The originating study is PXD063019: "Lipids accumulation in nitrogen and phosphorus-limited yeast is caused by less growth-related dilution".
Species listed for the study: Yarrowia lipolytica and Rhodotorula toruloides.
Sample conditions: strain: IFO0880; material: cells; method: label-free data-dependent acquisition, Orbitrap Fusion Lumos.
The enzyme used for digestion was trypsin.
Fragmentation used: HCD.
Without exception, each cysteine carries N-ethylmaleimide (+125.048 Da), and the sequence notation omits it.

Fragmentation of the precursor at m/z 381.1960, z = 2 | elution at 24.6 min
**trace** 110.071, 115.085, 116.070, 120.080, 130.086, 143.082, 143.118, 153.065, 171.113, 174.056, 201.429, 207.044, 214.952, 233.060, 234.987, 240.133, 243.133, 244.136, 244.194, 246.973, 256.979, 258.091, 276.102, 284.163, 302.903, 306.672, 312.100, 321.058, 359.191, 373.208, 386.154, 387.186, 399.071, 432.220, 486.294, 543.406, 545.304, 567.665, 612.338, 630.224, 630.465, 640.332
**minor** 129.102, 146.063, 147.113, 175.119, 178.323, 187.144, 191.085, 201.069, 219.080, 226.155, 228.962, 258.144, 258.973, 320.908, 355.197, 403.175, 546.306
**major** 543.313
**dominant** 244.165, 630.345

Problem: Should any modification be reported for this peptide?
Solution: The answer is no.

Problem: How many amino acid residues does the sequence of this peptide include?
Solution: 7 amino acid residues.

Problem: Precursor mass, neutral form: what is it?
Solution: Result 760.377 Da; calc: (m/z − 1.00728) × 2.

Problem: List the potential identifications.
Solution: MSGLEPK, probability 99%

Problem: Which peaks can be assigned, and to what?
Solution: 244.17 -> y2 | 630.35 -> y6 | 543.31 -> y5 | 191.09 -> a2 | 355.20 -> y3-H2O | 226.16 -> y2-H2O | 219.08 -> b2 | 129.10 -> y1-H2O | 147.11 -> y1 | 201.07 -> b2-H2O | 258.14 -> internal-SGL | 387.19 -> internal-SGLE | 143.12 -> internal-GL-CO | 373.21 -> y3 | 130.09 -> y1-NH3 | 486.29 -> y4 | 171.11 -> internal-GL | 612.34 -> y6-H2O | 306.67 -> y6-H2O²⁺ | 240.13 -> internal-SGL-H2O | 276.10 -> b3 | 243.13 -> internal-LE | 258.09 -> b3-H2O

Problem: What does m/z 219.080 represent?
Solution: Peak at m/z 219.080, assigned b2: the first 2 residues (MS), charge 1+.

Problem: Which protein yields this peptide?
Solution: RHTO0S12e04192g1_1 (RHTO0S_12e04192g, A0A061BAM3, Rhodotorula toruloides), residues 170 to 176 (shared; other genes: 2).